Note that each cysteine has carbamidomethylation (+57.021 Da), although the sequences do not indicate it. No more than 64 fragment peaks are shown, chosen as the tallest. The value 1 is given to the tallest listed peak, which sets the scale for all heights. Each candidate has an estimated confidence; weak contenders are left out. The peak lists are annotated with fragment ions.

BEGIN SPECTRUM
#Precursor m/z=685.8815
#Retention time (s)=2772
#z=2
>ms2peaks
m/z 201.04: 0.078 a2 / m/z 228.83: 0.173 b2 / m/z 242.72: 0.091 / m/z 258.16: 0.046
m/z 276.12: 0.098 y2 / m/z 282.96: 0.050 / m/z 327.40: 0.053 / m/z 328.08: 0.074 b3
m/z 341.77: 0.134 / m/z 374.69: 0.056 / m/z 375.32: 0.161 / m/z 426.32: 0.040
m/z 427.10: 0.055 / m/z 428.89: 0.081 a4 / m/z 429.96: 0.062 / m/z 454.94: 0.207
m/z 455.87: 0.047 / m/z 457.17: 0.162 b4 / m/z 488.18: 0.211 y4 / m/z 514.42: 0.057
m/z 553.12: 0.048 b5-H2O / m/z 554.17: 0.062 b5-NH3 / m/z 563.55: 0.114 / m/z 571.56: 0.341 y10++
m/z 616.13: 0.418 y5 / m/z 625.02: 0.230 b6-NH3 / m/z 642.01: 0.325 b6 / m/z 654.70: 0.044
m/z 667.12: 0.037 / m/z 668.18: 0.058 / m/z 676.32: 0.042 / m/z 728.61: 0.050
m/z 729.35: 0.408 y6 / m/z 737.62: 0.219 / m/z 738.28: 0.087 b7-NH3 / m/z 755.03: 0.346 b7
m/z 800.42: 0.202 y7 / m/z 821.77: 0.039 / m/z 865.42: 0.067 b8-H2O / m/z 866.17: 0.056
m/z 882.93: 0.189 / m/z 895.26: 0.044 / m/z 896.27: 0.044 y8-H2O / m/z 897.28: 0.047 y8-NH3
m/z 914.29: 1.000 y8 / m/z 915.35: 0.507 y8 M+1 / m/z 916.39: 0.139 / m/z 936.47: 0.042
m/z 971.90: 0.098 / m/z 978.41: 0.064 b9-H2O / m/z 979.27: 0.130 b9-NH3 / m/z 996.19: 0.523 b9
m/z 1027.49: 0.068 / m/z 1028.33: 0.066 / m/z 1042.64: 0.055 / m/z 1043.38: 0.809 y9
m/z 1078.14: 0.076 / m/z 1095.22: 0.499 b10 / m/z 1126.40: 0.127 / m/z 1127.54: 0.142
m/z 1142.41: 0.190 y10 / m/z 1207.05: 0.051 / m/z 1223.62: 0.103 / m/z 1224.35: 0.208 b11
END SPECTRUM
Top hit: DLVENAIQIVEK 99%
Mods: none; Elemental formula: C60H103N15O21; Cleavages seen: 10 of 11; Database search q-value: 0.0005; Protein's organism: Trichococcus patagoniensis; Precursor neutral mass: 1369.748 Da

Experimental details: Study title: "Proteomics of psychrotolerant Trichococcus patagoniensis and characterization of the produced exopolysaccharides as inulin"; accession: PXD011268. Taxonomy: Trichococcus patagoniensis. Proteins were digested with trypsin. Setup: LTQ Orbitrap, CID. Fragment tolerance: 0.5 m/z.